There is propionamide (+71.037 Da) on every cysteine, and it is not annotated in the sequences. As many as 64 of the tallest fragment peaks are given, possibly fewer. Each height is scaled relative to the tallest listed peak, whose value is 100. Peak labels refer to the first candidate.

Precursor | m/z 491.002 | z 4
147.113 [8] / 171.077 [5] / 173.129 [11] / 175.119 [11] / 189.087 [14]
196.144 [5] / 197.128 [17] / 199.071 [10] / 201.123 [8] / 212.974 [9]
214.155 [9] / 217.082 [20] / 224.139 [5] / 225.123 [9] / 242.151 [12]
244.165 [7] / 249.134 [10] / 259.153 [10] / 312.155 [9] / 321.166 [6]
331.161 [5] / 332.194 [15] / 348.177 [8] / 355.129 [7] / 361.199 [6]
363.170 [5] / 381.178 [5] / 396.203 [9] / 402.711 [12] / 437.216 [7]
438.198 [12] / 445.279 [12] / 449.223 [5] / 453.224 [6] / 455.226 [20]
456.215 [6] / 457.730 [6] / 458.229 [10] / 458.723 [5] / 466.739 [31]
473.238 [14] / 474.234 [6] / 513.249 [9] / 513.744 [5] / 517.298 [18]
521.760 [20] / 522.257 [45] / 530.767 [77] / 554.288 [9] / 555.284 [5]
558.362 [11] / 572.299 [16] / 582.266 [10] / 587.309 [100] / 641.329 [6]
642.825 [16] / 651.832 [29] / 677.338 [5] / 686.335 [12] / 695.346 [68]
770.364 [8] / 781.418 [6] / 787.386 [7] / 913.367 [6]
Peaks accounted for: 587.309 (y9 2+), 530.767 (y8 2+), 695.346 (y11 2+), 522.257 (y8-NH3 2+), 466.739 (y7 2+), 651.832 (y10 2+), 217.082 (int. SE), 455.226 (b5-H2O), 521.760 (y8-H2O 2+), 517.298 (y3), 642.825 (y10-H2O 2+), 572.299 (b6), 189.087 (int. SE-CO), 473.238 (b5), 242.151 (b2), 686.335 (y5-NH3), 402.711 (y6 2+), 173.129 (int. LS-CO), 175.119 (y1), 259.153 (y3 2+), 199.071 (int. SE-H2O), 458.229 (y7-NH3 2+), 214.155 (a2), 554.288 (b6-H2O), 312.155 (b3-NH3), 225.123 (b2-NH3), 770.364 (b8-H2O), 201.123 (int. LS), 787.386 (y6-NH3), 457.730 (y7-H2O 2+), 361.199 (y2), 641.329 (b7-H2O), 456.215 (b5-NH3), 224.139 (b2-H2O), 331.161 (int. SSGV), 555.284 (b6-NH3)
Rank 1: QLSSGVSEIQQTADRWR
Certainty: 99%
Calculated mass: 1959.9763 Da; Backbone bonds with an ion: 11 of 16; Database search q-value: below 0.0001; Neutral mass: 1959.979 Da

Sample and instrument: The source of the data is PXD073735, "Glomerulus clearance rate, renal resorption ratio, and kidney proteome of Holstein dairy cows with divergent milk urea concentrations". Sample from Bos taurus. Sample conditions: strain: German Holstein; material: kidney cortex and medulla; medium: total mixed ration, 15% crude protein. Proteolytic enzyme: trypsin. The instrument used was Q Exactive HF.